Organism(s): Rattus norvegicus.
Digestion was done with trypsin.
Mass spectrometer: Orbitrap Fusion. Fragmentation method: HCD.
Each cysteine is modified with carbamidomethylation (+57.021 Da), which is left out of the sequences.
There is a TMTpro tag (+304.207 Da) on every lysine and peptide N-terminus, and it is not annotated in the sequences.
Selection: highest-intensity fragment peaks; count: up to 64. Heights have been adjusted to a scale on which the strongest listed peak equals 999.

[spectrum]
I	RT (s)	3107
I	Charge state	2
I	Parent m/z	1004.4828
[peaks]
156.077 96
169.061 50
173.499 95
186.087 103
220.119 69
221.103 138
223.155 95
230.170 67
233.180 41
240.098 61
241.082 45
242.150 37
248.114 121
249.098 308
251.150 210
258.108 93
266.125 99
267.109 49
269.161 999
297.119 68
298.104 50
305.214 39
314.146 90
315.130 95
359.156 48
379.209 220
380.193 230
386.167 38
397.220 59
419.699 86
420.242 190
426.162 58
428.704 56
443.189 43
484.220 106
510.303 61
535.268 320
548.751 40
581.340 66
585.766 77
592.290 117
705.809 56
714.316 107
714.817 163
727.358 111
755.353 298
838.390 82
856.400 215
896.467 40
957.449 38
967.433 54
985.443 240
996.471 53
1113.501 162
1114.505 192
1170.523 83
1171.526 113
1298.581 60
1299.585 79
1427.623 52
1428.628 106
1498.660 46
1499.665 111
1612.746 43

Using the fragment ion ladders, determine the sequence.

Precursor m/z 1004.4828 at 2+ works out to 2006.951 Da neutral mass.

y series, C-terminal residue first, counted from water plus a proton (19.018):
y2 269.161: +250.143 = a gap that may be H + L/I (this step gives no order)
y3 397.220: +128.059 = Q
y4 510.303: +113.083 = L/I
y5 581.340: +71.037 = A
Whole peptide (MH+) minus the last y ion: 1426.62 = unidentified residues

b series, read from the N-terminus, beginning at a proton (1.007):
b1 420.242: +419.235 = D with the terminal +304.21
b2 535.268: +115.026 = D
b3 592.290: +57.022 = G
b4 755.353: +163.063 = Y
b5 856.400: +101.047 = T
b6 985.443: +129.043 = E
b7 1113.501: +128.058 = Q
b8 1170.523: +57.022 = G
b9 1298.581: +128.058 = Q
b10 1427.623: +129.042 = E
b11 1498.660: +71.037 = A

That gives DDGYTEQGQEALQ[gap 250.143]; these steps do not settle the rest. L is written for L/I.

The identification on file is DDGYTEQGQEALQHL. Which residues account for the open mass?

250.143: HL, 250.143 by calculation
Total: 2006.951 Da calculated, 2006.951 Da from the precursor.

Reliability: confident, 99%
Labelled peaks:
186.087	internal QG
240.098	internal EQ-18
242.150	internal LQ
251.150	y2-18
258.108	internal EQ
266.125	internal QH
269.161	y2
297.119	internal EQG-18
305.214	whole tag
314.146	internal QGQ
315.130	internal EQG
359.156	internal TEQ
379.209	y3-18
380.193	y3-17
386.167	internal GQEA
397.220	y3
420.242	b1
443.189	internal EQGQ
510.303	y4
535.268	b2
581.340	y5
592.290	b3
727.358	a4
755.353	b4
838.390	b5-18
856.400	b5
957.449	a6
967.433	b6-18
985.443	b6
1113.501	b7
1114.505	b7 M+1
1170.523	b8
1171.526	b8 M+1
1298.581	b9
1299.585	b9 M+1
1427.623	b10
1498.660	b11